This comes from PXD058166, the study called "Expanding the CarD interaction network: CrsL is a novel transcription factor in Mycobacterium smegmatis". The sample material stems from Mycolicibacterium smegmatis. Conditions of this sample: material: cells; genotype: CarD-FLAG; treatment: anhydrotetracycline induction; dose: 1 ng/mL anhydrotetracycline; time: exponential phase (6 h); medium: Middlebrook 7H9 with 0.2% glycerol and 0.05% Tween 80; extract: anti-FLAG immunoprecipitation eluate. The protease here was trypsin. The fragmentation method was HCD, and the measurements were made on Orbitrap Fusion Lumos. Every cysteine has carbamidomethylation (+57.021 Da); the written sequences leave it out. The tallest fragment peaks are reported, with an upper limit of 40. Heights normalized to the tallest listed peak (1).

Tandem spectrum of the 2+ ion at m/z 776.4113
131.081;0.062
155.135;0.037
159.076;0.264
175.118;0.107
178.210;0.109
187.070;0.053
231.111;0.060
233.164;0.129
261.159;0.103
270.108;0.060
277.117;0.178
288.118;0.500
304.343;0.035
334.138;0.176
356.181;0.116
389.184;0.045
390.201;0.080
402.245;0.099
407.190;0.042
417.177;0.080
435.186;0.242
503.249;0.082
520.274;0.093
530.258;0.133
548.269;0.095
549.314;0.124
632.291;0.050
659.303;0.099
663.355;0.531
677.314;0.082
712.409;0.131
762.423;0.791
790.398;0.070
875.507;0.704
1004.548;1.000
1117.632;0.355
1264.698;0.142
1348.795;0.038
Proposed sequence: TGEFLEIVNFNLR
Certainty: firm, 99%
Modified residues: none | Chemical formula: C71H110N18O21 | Precursor error: -0.8 ppm | Backbone bonds with an ion: 10 of 12 | From protein: Fatty acid synthase (MSMEI_4637, I7GCU8) | Protein's organism: Mycolicibacterium smegmatis | Stretches of unproven order: T1-G2, N11-L12
Assignments: 131.081 -> a2; 159.076 -> b2; 175.118 -> y1; 187.070 -> int(GE); 233.164 -> int(FL-28); 261.159 -> int(FL); 270.108 -> b3-18; 277.117 -> int(EF); 288.118 -> b3; 334.138 -> int(GEF); 390.201 -> int(EFL); 402.245 -> y3; 407.190 -> a4; 417.177 -> b4-18; 435.186 -> b4; 520.274 -> a5; 530.258 -> b5-18; 548.269 -> b5; 549.314 -> y4; 659.303 -> b6-18; 663.355 -> y5; 677.314 -> b6; 762.423 -> y6; 790.398 -> b7; 875.507 -> y7; 1004.548 -> y8; 1117.632 -> y9; 1264.698 -> y10